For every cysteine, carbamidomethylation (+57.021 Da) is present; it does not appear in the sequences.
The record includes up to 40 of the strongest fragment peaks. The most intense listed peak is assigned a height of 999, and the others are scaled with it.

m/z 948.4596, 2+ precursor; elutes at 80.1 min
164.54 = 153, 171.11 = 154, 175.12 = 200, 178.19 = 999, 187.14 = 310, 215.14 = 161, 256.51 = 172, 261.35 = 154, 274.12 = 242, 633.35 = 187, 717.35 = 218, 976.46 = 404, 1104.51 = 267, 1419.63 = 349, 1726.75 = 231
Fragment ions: y8 = 976.46, y12 = 1419.63, a2 = 187.14, y9 = 1104.51, y6 = 717.35, y1 = 175.12, b2 = 215.14
Likeliest peptide: TIYVDSLQMQGEIENR (90%)
PTMs: none
Formula: C80H130N22O29S
Monoisotopic mass: 1894.9095 Da
Intensity explained: 45%
Source protein: Tyrosine-protein kinase transmembrane receptor ROR2 (ROR2, Q01974)
Neutral mass: 1894.905 Da
Order taken from the database: T1-I2, Y3-V4, D5-L7, M9-Q10, G11-N15

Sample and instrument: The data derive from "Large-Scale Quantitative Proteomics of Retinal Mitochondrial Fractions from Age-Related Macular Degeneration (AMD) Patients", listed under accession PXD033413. Species: Homo sapiens. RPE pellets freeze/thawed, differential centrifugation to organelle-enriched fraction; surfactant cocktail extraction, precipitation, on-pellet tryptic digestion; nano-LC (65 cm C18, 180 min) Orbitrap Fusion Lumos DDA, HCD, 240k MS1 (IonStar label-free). Conditions of this sample: material: retinal pigment epithelium, organelle-enriched fraction; clinical group: early AMD (Minnesota Grading System stage 2). Cleaved with trypsin. The data come from Orbitrap Fusion Lumos.